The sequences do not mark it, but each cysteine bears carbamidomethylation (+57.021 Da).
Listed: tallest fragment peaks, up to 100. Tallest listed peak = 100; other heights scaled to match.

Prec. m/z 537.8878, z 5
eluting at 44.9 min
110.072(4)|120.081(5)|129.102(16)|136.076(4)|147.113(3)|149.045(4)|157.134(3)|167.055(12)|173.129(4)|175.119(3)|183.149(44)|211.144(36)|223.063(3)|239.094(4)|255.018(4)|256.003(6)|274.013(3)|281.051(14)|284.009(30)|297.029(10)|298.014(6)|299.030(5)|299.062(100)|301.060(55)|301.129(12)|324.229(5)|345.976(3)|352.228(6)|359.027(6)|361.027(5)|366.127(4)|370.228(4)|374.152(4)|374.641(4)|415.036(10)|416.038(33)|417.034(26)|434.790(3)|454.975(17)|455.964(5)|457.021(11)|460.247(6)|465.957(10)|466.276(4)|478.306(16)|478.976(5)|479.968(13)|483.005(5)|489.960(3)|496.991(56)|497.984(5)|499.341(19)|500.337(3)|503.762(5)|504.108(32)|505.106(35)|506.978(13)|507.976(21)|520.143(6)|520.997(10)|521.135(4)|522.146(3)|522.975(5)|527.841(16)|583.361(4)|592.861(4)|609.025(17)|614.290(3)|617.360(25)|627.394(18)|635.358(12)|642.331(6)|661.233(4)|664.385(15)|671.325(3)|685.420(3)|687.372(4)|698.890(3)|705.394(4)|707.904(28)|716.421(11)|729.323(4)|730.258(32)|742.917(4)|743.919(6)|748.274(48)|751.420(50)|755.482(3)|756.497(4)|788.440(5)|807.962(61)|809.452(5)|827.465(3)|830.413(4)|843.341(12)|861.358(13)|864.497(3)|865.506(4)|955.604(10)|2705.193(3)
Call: YHMDNSLPIISSGSEVSLKQPVRK, 99%
Formula: C117H193N33O37S; Calculated mass: 2684.3956 Da; Mass error: +2.6 ppm; Intensity explained: 34%; Backbone bonds with an ion: 16 of 23; From protein: SHC-transforming protein 4 (SHC4, Q6S5L8); Taxon: Homo sapiens; Stretches of unproven order: Y1-H2, M3-N5, G13-E15, P21-R23
Marked peaks: imm. H 110.072; y1-H2O 129.102; imm. Y 136.076; y1 147.113; b2 301.129; LPI internal 324.229; y9+++ 352.228; b6-NH3++ 366.127; b6++ 374.641; y7++ 434.790; y8++ 478.306; y4 499.341; y9++ 527.841; y10-H2O++ 583.361; y17+++ 609.025; y5 627.394; b5 661.233; y12++ 664.385; y13-H2O++ 698.890; y13++ 707.904; b6-H2O 730.258; y14-NH3++ 742.917; b6 748.274; y14++ 751.420; y6 755.482; y15++ 807.962; b7-H2O 843.341; b7 861.358; y16++ 864.497; y8 955.604

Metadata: Source species: Homo sapiens. Digestion: trypsin. Spectra were acquired by HCD fragmentation.